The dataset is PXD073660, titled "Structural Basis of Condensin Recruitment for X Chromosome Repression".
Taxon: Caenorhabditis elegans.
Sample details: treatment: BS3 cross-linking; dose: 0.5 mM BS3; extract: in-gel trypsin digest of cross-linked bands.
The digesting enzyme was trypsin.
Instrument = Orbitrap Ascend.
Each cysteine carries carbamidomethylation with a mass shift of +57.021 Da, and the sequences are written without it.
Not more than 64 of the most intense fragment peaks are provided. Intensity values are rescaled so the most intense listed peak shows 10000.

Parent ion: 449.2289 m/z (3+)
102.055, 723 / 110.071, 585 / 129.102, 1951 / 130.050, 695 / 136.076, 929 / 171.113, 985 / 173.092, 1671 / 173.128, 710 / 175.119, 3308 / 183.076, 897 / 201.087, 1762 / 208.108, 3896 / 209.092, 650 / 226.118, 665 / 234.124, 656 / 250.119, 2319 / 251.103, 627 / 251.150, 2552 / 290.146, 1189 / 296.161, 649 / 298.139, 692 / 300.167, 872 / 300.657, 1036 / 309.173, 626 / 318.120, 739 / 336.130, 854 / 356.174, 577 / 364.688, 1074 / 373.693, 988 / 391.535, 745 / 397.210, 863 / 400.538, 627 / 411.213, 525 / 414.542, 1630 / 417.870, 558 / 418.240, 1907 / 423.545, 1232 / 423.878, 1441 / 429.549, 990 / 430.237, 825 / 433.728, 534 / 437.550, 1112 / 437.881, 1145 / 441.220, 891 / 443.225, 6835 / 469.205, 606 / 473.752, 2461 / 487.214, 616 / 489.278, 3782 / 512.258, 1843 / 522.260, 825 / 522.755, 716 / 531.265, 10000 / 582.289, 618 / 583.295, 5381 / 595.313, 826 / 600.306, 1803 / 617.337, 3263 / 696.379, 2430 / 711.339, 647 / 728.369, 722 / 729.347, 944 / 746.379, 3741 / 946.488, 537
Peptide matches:
1) [Acetyl]-NKDSIEQAKDR: 0.90
PTMs: acetylation on the N-terminus
Molecular formula: C54H92N18O22
Calculated mass: 1344.6634 Da
Share of listed intensity explained: 50%
Protein's organism: Caenorhabditis elegans
Measured neutral mass: 1344.665 Da
Peak annotations:
102.055, 723 imm E / 110.071, 585 unknown / 129.102, 1951 unknown / 130.050, 695 unknown / 136.076, 929 unknown / 171.113, 985 unknown / 173.092, 1671 unknown / 173.128, 710 unknown / 175.119, 3308 y1 / 183.076, 897 unknown / 201.087, 1762 unknown / 208.108, 3896 unknown / 209.092, 650 unknown / 226.118, 665 unknown / 234.124, 656 unknown / 250.119, 2319 unknown / 251.103, 627 unknown / 251.150, 2552 unknown / 290.146, 1189 y2 / 296.161, 649 unknown / 298.139, 692 unknown / 300.167, 872 y5-18^2+ / 300.657, 1036 unknown / 309.173, 626 y5^2+ / 318.120, 739 unknown / 336.130, 854 unknown / 356.174, 577 unknown / 364.688, 1074 y6-18^2+ / 373.693, 988 y6^2+ / 391.535, 745 unknown / 397.210, 863 y10^3+ / 400.538, 627 unknown / 411.213, 525 unknown / 414.542, 1630 unknown / 417.870, 558 unknown / 418.240, 1907 y3 / 423.545, 1232 unknown / 423.878, 1441 unknown / 429.549, 990 unknown / 430.237, 825 y7^2+ / 433.728, 534 unknown / 437.550, 1112 unknown / 437.881, 1145 unknown / 441.220, 891 unknown / 443.225, 6835 precursor-18^3+ / 469.205, 606 b4-18 / 473.752, 2461 y8^2+ / 487.214, 616 b4 / 489.278, 3782 y4 / 512.258, 1843 unknown / 522.260, 825 y9-18^2+ / 522.755, 716 y9-17^2+ / 531.265, 10000 y9^2+ / 582.289, 618 b5-18 / 583.295, 5381 unknown / 595.313, 826 y10^2+ / 600.306, 1803 unknown / 617.337, 3263 y5 / 696.379, 2430 unknown / 711.339, 647 unknown / 728.369, 722 y6-18 / 729.347, 944 b6 / 746.379, 3741 y6 / 946.488, 537 y8